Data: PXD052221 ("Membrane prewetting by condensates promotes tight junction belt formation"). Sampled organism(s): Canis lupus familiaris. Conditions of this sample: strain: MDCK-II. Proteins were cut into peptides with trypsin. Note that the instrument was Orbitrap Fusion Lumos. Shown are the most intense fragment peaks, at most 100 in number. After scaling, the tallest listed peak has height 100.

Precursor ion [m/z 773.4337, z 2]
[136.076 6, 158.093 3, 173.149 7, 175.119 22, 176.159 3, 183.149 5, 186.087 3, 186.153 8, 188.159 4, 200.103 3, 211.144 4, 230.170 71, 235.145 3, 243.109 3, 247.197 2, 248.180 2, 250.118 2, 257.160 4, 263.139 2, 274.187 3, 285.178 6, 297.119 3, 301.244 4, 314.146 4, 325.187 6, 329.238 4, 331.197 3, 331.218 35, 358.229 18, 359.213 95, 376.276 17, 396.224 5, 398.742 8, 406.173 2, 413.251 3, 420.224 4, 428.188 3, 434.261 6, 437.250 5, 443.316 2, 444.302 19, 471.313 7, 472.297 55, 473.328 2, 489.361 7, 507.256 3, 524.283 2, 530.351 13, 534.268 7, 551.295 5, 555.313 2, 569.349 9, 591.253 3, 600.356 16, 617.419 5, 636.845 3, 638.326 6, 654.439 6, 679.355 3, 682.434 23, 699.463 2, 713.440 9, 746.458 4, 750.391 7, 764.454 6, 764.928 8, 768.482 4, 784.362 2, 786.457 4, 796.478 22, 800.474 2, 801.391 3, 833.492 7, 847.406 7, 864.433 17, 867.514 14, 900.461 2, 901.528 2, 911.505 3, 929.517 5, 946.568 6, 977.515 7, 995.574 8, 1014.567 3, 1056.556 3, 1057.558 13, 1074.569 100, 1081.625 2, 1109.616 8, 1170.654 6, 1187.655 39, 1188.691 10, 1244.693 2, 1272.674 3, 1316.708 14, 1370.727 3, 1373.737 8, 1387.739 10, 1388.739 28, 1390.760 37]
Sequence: (tmt)-ELPINAQNYVR (99%)
Monoisotopic mass: 1544.8514 Da; Precursor mass error: +0.9 ppm; Backbone bonds with an ion: 10 of 10; Precursor neutral mass: 1544.853 Da; Residues whose order the peaks leave open: none
Explained peaks:
Y immonium 136.076
y1-NH3 158.093
y1 175.119
int LP-CO 183.149
int NA 186.087
int AQ 200.103
int LP 211.144
intact tag 230.170
int YV-CO 235.145
int QN 243.109
y2-NH3 257.160
int YV 263.139
y2 274.187
int NAQ 314.146
int PIN 325.187
a1 331.218
b1 359.213
int PINA 396.224
int QNY 406.173
y3-NH3 420.224
int NAQN 428.188
y3 437.250
a2 444.302
b2 472.297
int PINAQ 524.283
y4-NH3 534.268
y4 551.295
b3 569.349
int PINAQN 638.326
a4 654.439
y5 679.355
b4 682.434
y6 750.391
a5 768.482
b5 796.478
y7-NH3 847.406
y7 864.433
b6 867.514
y8 977.515
b7 995.574
y9 1074.569
a8 1081.625
b8 1109.616
y10 1187.655
b9 1272.674